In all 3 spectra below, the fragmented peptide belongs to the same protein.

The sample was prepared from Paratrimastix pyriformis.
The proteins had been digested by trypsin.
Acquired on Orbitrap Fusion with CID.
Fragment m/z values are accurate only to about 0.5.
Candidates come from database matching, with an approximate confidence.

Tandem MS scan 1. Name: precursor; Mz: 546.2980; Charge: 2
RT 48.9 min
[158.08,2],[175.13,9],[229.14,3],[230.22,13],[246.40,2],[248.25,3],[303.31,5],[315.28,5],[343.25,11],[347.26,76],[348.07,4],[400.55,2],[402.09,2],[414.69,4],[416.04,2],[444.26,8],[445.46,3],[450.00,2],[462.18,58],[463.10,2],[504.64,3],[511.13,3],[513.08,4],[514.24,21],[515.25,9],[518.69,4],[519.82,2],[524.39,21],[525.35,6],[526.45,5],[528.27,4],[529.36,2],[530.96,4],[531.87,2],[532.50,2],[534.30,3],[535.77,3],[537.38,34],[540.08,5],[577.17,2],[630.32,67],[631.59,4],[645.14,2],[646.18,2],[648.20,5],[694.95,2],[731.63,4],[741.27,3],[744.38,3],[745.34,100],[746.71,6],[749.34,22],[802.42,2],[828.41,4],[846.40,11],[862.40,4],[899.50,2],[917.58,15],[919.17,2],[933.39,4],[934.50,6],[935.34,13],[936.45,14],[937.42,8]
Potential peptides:
1. (tmt)-LTADDTAR [99%]
Ions assigned:
* 158.08 = y1-NH3
* 175.13 = y1
* 229.14 = y2-NH3
* 315.28 = a1
* 343.25 = b1
* 347.26 = y3
* 462.18 = y4
* 463.10 = y4 iso1
* 537.38 = p-H2O²⁺
* 577.17 = y5
* 630.32 = b4
* 648.20 = y6
* 745.34 = b5
* 749.34 = y7
* 828.41 = b6-H2O
* 846.40 = b6
* 899.50 = b7-H2O
* 917.58 = b7

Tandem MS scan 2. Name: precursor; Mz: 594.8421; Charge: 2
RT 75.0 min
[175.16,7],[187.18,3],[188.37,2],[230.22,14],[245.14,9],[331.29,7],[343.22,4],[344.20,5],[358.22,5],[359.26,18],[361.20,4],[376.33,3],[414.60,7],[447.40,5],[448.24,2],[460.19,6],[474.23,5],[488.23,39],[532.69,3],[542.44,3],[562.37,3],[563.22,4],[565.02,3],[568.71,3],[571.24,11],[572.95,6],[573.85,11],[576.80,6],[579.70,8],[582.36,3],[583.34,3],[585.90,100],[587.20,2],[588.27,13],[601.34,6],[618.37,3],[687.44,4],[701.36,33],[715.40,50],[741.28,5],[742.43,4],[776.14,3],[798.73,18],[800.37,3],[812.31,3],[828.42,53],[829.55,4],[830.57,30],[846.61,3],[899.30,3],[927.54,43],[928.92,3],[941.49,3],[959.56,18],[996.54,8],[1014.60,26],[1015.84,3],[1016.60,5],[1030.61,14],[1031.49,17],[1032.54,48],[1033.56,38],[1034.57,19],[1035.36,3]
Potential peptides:
1. (tmt)-EEINLVSR [99%]
Ions assigned:
* 175.16 = y1
* 245.14 = y2-NH3
* 331.29 = a1
* 343.22 = y3-H2O
* 344.20 = y3-NH3
* 359.26 = b1
* 361.20 = y3
* 460.19 = a2
* 474.23 = y4
* 488.23 = b2
* 571.24 = y5-NH3
* 583.34 = b3-H2O
* 585.90 = p-H2O²⁺
* 588.27 = y5
* 601.34 = b3
* 687.44 = a4
* 701.36 = y6
* 715.40 = b4
* 828.42 = b5
* 829.55 = b5 iso1
* 830.57 = y7
* 927.54 = b6
* 996.54 = b7-H2O
* 1014.60 = b7

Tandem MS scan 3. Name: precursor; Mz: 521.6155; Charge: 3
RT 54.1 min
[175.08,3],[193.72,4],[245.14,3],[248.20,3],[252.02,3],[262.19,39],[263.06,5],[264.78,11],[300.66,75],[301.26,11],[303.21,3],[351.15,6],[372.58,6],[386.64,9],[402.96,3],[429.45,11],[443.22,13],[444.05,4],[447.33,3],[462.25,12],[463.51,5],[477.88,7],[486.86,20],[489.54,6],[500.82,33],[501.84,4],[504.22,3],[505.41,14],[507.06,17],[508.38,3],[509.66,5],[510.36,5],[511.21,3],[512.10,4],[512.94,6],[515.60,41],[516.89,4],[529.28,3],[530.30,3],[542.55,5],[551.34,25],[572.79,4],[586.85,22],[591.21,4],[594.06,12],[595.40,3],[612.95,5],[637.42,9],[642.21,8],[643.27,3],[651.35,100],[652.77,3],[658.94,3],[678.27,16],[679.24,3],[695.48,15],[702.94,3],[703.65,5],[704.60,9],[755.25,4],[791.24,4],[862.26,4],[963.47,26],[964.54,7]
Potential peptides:
1. (tmt)-RVDTALSEAESR [99%]
Ions assigned:
* 175.08 = y1
* 245.14 = y2-NH3
* 262.19 = y2
* 300.66 = b3²⁺
* 386.64 = b5²⁺
* 443.22 = b6²⁺
* 462.25 = y4
* 486.86 = b7²⁺
* 515.60 = p-H2O³⁺
* 551.34 = b8²⁺
* 586.85 = b9²⁺
* 591.21 = y5
* 651.35 = b10²⁺
* 678.27 = y6
* 679.24 = y6 iso1
* 963.47 = y9
* 964.54 = y9 iso1

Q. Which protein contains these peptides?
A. Uncharacterized protein (PAPYR_9687, A0ABQ8U7T9).

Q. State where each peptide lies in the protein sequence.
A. LTADDTAR (670-677), RVDTALSEAESR (728-739), EEINLVSR (792-799).

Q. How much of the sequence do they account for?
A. Of the 1267 residues in the protein, the peptides cover 28, or 2%.